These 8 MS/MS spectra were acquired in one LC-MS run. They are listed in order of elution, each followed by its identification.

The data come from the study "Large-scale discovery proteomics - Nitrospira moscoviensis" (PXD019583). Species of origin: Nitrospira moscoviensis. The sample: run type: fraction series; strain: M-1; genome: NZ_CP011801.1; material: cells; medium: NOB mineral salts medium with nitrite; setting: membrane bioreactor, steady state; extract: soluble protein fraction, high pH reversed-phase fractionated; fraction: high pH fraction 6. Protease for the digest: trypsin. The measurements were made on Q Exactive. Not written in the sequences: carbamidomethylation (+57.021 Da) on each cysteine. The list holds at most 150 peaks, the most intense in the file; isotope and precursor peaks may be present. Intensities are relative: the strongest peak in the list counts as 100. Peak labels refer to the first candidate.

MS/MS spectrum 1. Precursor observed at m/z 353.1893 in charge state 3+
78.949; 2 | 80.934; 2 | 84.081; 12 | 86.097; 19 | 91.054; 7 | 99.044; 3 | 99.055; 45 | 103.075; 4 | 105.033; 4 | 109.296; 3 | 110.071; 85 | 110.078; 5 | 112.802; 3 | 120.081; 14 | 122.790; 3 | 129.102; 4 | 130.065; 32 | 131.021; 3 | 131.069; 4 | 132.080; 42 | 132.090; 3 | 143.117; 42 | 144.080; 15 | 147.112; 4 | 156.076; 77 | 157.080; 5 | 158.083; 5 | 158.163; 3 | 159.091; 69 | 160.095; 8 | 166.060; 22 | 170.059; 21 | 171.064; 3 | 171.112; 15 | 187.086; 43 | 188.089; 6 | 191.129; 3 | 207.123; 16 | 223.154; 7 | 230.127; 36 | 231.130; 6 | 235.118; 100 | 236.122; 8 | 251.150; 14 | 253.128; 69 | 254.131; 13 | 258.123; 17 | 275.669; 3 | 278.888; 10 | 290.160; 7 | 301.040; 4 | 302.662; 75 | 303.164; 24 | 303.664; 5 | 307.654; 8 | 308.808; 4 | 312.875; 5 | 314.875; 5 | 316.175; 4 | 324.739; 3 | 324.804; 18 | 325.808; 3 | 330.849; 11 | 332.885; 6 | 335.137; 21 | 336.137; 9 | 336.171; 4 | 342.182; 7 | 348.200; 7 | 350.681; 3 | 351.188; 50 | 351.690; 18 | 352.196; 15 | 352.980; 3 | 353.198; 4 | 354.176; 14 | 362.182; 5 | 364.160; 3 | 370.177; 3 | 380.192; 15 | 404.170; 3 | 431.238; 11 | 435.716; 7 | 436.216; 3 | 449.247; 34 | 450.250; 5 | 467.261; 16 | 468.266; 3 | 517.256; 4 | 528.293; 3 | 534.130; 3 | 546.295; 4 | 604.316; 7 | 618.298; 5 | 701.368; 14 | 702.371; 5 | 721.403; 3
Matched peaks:
- y1, 156.076
- y2, 253.128
- y4, 467.261
- y5, 604.316
- y5++, 302.662
- y6, 701.368
- y6++, 351.188
- b2, 171.112
- y2-H2O, 235.118
- y4-H2O, 449.247
- y6-H2O++, 342.182
- a2, 143.117
- internal HL-CO, 223.154
- internal AW-CO, 230.127
- internal HL, 251.150
- internal AW, 258.123
- internal PHL, 348.200
- internal HLT, 352.196
- immonium L/I, 86.097
- immonium H, 110.071
- immonium W, 159.091
- y1 iso1, 157.080
- immonium W iso1, 160.095
- internal AW-CO iso1, 231.130
- y2-H2O iso1, 236.122
- y2 iso1, 254.131
- y5++ iso1, 303.164
- y5++ iso2, 303.664
- y6++ iso1, 351.690
- internal HLT iso1, 353.198
- y4-H2O iso1, 450.250
- y4 iso1, 468.266
- y6 iso1, 702.371
Sequence: VAWPHLTPH, 0.99
PTMs: none
Calculated mass: 1056.5505 Da
Mass error: -4.2 ppm
Bond coverage: 6 of 8
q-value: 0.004
Measured neutral mass: 1056.546 Da

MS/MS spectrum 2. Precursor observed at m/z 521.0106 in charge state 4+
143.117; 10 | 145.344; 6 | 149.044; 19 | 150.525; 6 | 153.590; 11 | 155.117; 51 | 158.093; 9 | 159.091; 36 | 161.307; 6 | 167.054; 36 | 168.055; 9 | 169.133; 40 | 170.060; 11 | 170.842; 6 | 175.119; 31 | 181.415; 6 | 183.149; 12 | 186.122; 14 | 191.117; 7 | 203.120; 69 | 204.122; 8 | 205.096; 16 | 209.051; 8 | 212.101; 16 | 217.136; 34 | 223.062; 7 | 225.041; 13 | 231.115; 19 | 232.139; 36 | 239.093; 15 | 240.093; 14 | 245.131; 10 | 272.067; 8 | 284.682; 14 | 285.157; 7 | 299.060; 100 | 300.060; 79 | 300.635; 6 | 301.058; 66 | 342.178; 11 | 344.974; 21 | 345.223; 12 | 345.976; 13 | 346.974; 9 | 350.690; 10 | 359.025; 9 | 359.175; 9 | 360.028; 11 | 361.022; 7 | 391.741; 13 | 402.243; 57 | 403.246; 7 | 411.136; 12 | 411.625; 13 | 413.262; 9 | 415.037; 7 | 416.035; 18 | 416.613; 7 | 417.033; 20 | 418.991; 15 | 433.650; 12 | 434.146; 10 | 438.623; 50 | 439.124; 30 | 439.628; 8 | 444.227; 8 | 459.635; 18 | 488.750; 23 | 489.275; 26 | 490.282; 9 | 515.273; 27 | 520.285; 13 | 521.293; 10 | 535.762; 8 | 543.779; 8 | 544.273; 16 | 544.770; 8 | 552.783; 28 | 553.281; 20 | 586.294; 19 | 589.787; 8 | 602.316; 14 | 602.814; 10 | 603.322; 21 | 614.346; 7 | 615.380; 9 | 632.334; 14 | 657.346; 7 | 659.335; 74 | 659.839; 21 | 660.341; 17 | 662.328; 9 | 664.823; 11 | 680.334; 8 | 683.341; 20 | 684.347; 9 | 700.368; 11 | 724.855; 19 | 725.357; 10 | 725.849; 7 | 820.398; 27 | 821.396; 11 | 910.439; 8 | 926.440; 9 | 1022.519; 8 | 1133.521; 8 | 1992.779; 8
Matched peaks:
- y1, 175.119
- y2, 232.139
- y3, 345.223
- y4, 402.243
- y5, 489.275
- y6, 603.322
- y7, 700.368
- y7++, 350.690
- y11++, 586.294
- b2, 231.115
- b8, 910.439
- y1-NH3, 158.093
- y7-NH3, 683.341
- y7-NH3++, 342.178
- a2, 203.120
- immonium W, 159.091
- a2 iso1, 204.122
- y4 iso1, 403.246
- y5 iso1, 490.282
- y7-NH3 iso1, 684.347
Sequence: VMEN[+0.9840]GKLHPSTWPNSGIGR, 0.90
PTMs: deamidation on N4
Calculated mass: 2080.0160 Da
Mass error: -1.3 ppm
Bond coverage: 9 of 18
Measured neutral mass: 2080.013 Da

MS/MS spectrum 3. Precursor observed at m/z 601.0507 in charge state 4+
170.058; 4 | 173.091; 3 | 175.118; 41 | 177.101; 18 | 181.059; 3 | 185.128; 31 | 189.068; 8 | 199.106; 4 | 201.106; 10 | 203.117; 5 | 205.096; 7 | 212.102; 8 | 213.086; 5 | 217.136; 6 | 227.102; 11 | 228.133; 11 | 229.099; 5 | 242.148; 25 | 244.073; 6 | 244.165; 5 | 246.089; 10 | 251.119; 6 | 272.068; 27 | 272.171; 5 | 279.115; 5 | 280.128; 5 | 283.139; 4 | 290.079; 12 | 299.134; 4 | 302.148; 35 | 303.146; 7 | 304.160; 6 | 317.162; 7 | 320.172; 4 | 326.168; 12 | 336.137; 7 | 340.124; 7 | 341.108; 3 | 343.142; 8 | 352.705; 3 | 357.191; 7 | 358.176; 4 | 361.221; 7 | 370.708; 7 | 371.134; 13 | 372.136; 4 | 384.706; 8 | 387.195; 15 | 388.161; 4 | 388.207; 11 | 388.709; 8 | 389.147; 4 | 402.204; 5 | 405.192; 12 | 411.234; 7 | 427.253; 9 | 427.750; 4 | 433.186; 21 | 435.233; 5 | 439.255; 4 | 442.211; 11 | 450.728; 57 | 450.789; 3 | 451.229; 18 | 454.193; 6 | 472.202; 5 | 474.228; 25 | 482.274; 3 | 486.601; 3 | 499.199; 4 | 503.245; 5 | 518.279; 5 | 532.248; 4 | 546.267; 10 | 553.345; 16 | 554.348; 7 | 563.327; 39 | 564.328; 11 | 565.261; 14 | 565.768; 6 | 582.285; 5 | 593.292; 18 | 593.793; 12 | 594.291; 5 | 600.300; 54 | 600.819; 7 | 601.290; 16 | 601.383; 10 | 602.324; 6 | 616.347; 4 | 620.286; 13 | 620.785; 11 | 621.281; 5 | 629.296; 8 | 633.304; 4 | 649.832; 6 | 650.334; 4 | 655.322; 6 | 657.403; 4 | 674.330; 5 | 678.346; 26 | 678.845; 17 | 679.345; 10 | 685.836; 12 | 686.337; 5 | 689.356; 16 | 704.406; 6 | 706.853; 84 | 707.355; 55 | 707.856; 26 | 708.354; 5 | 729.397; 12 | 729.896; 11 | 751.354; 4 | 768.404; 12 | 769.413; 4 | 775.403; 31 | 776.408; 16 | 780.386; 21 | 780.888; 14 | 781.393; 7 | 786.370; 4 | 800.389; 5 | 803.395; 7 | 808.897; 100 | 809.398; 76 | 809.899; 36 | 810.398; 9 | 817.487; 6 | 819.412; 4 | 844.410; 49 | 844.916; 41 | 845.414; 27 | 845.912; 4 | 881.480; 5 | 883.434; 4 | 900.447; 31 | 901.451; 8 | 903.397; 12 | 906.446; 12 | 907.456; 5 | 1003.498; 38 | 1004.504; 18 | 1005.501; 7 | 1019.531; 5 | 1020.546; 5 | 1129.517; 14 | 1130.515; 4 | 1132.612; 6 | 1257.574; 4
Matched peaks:
- y2, 244.165
- y4, 563.327
- y6, 775.403
- y6++, 388.207
- y7, 906.446
- y8, 1003.498
- b2, 290.079
- b3, 389.147
- b2-H2O, 272.068
- b3-H2O, 371.134
- b4-H2O, 499.199
- b3-H2O iso1, 372.136
- y6++ iso1, 388.709
- y4 iso1, 564.328
- y6 iso1, 776.408
- y7 iso1, 907.456
- y8 iso1, 1004.504
- y8 iso2, 1005.501
Sequence: ECVQPGQKPM[+15.9949]LIPMPDYRPK picked at isotope +1, 0.85 / ECVQP[+15.9949]GQKPMLIPMPDYRPK picked at isotope +1, 0.05
Positional isomers that this scan does not fully resolve.
PTMs: oxidation on M10
Calculated mass: 2399.1800 Da
Bond coverage: 7 of 19
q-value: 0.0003
Measured neutral mass: 2400.174 Da (M+1 peak)

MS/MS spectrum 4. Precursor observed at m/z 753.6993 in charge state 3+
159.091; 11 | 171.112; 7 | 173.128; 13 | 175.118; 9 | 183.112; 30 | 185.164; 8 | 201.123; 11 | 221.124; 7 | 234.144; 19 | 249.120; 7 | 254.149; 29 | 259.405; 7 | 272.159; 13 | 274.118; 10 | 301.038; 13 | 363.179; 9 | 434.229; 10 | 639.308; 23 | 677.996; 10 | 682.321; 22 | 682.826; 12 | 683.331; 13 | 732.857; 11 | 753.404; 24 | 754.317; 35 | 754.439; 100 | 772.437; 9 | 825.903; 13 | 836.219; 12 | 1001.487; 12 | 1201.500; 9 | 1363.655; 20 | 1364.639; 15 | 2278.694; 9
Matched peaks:
- y2, 234.144
- y4, 434.229
- y13, 1363.655
- y13++, 682.321
- y14++, 732.857
- y16++, 825.903
- b2, 201.123
- b3, 272.159
- b2-H2O, 183.112
- b3-H2O, 254.149
- a2, 173.128
- internal AV, 171.112
- y13++ iso1, 682.826
- y13++ iso2, 683.331
Sequence: LSAMGFSVTPCTTGKDAVAESK picked at isotope +2, 0.90
PTMs: only the fixed ones
Calculated mass: 2256.0766 Da
Bond coverage: 7 of 21
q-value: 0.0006
Measured neutral mass: 2258.076 Da (M+2 peak)

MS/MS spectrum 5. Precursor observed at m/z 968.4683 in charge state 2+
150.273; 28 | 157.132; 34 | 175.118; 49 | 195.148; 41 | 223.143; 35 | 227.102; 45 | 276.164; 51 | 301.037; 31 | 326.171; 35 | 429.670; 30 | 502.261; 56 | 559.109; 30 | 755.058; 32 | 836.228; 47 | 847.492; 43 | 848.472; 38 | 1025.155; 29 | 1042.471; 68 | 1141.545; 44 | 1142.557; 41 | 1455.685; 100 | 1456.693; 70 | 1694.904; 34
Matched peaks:
- y1, 175.118
- y2, 276.164
- y4, 502.261
- y8, 1042.471
- y9, 1141.545
- y12, 1455.685
- a2, 157.132
- internal PE, 227.102
- y9 iso1, 1142.557
- y12 iso1, 1456.693
Sequence: ALGTHGAWVTEYFPETR picked at isotope +1, 0.90
PTMs: none
Calculated mass: 1933.9323 Da
Bond coverage: 6 of 16
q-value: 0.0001
Measured neutral mass: 1934.922 Da (M+1 peak)

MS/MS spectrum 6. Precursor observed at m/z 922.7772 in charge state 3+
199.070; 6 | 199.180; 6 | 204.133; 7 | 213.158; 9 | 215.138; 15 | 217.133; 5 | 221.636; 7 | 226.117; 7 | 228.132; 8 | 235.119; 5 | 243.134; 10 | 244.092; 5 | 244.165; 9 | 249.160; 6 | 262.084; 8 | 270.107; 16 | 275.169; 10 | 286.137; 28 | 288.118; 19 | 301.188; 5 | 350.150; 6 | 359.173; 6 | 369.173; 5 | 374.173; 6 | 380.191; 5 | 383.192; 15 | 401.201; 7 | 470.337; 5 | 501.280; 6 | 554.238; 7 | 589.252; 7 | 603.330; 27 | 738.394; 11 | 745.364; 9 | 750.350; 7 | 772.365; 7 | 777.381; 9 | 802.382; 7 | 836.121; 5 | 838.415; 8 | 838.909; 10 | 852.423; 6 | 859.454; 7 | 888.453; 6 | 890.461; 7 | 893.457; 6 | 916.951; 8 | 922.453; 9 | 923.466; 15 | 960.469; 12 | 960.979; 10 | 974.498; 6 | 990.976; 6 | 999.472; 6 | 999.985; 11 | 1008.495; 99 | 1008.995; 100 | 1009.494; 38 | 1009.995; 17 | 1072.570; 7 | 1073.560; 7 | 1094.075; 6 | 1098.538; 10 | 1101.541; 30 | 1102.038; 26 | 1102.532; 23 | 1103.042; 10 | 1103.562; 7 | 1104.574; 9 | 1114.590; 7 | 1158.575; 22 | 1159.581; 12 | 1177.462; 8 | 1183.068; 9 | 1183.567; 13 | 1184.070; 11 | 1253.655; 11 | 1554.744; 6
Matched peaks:
- y5, 603.330
- y8, 888.453
- y16++, 838.415
- y20++, 1008.495
- y21++, 1101.541
- y22++, 1183.068
- b3, 288.118
- b4, 401.201
- b6, 750.350
- y4-NH3++, 243.134
- y7-NH3, 772.365
- y20-NH3++, 999.985
- b3-H2O, 270.107
- b4-H2O, 383.192
- internal LV, 213.158
- internal TL, 215.138
- internal VAD, 286.137
- internal YW, 350.150
- y20++ iso1, 1008.995
- y20++ iso2, 1009.494
- y20++ iso3, 1009.995
- y21++ iso1, 1102.038
- y21++ iso2, 1102.532
- y21++ iso3, 1103.042
- y22++ iso1, 1183.567
- y22++ iso2, 1184.070
Sequence: ADTLYWPSGVSACGEALVVADTGNRR picked at isotope +1, 0.90
PTMs: only the fixed ones
Calculated mass: 2764.3239 Da
Bond coverage: 7 of 25
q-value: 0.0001
Measured neutral mass: 2765.310 Da (M+1 peak)

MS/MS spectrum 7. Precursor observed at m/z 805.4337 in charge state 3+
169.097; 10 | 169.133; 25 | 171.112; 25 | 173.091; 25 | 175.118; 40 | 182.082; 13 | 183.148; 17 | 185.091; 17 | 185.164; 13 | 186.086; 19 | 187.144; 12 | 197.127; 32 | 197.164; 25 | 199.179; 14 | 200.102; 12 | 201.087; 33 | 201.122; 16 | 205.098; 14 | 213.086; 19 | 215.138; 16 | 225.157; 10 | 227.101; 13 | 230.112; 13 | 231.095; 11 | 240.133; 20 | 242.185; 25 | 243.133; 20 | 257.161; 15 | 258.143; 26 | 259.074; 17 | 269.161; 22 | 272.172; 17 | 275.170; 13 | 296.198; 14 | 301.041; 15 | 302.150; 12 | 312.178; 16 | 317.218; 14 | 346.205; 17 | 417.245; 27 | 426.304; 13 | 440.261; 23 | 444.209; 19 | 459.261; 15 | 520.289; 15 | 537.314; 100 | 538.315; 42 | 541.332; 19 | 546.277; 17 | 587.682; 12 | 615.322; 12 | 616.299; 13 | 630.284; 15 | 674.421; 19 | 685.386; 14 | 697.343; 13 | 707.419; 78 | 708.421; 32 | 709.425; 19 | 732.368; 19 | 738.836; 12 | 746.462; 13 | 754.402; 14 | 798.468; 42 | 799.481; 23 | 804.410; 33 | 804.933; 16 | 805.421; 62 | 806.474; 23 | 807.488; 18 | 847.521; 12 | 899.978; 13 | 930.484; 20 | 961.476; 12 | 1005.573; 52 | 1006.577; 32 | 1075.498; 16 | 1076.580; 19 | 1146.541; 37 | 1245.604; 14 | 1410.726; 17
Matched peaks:
- y2, 275.170
- y3, 346.205
- y4, 417.245
- y6, 732.368
- y9, 1075.498
- y10, 1146.541
- y11, 1245.604
- b2, 242.185
- b4, 426.304
- b5, 541.332
- b7, 685.386
- b8, 798.468
- y2-H2O, 257.161
- y2-NH3, 258.143
- b2-NH3, 225.157
- b3-H2O++, 169.133
Sequence: KLLADSGLKLEVADDLWEAAQK picked at isotope +1, 0.99
PTMs: none
Calculated mass: 2412.2900 Da
Bond coverage: 12 of 21
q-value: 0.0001
Measured neutral mass: 2413.279 Da (M+1 peak)

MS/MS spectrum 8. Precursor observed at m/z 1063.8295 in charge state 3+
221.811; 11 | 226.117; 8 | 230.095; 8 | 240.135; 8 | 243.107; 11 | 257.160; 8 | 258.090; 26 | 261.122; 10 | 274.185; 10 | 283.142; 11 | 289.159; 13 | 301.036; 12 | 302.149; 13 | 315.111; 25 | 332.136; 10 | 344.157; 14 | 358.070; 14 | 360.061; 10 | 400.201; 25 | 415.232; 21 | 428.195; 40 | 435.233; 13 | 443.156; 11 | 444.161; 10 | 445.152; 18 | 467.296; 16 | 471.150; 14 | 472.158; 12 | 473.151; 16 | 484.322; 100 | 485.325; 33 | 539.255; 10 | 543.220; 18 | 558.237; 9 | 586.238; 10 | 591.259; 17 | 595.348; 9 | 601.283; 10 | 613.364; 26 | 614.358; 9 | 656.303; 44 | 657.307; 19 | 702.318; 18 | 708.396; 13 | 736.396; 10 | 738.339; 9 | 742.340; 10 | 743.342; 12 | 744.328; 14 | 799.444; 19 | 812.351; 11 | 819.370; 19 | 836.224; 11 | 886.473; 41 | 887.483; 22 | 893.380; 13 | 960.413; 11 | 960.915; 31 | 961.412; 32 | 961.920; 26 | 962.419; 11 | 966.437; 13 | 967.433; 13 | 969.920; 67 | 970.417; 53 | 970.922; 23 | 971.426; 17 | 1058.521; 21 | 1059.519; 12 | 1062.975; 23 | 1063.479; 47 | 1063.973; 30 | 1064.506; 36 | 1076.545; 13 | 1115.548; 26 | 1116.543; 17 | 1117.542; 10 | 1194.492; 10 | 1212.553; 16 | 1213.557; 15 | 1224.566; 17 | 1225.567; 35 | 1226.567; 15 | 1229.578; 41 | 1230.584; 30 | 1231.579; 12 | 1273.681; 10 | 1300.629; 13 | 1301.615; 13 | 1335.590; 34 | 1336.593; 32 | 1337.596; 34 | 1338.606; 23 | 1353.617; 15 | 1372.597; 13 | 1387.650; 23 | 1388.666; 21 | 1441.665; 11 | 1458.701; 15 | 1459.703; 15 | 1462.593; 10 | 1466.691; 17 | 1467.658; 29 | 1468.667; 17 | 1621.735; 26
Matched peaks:
- y2, 274.185
- y4, 484.322
- y5, 613.364
- y6, 799.444
- y7, 886.473
- y9, 1058.521
- y10, 1115.548
- y11, 1229.578
- y12, 1300.629
- y13, 1387.650
- y14, 1458.701
- y15, 1621.735
- b5, 543.220
- b6, 656.303
- b7, 819.370
- b8, 966.437
- b11, 1225.567
- b14, 1467.658
- y2-NH3, 257.160
- y4-NH3, 467.296
- y5-H2O, 595.348
- y7-NH3++, 435.233
- y11-NH3, 1212.553
- y14-NH3, 1441.665
- internal PC-CO, 230.095
- internal GGQ, 243.107
- internal PC, 258.090
- internal PCG, 315.111
- internal TGGQ, 344.157
- internal PCGI, 428.195
- internal PCGIY, 591.259
- y4 iso1, 485.325
- b6 iso1, 657.307
- y7 iso1, 887.483
- b8 iso1, 967.433
- y9 iso1, 1059.519
- y10 iso1, 1116.543
- y10 iso2, 1117.542
- y11-NH3 iso1, 1213.557
- b11 iso1, 1226.567
- y11 iso1, 1230.584
- y11 iso2, 1231.579
- y14 iso1, 1459.703
- b14 iso1, 1468.667
Sequence: LDPCGIYFGTTGGQVYASANGGDSWEPIVR picked at isotope +2, 0.99
PTMs: only the fixed ones
Calculated mass: 3186.4717 Da
Bond coverage: 18 of 29
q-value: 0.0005
Measured neutral mass: 3188.467 Da (M+2 peak)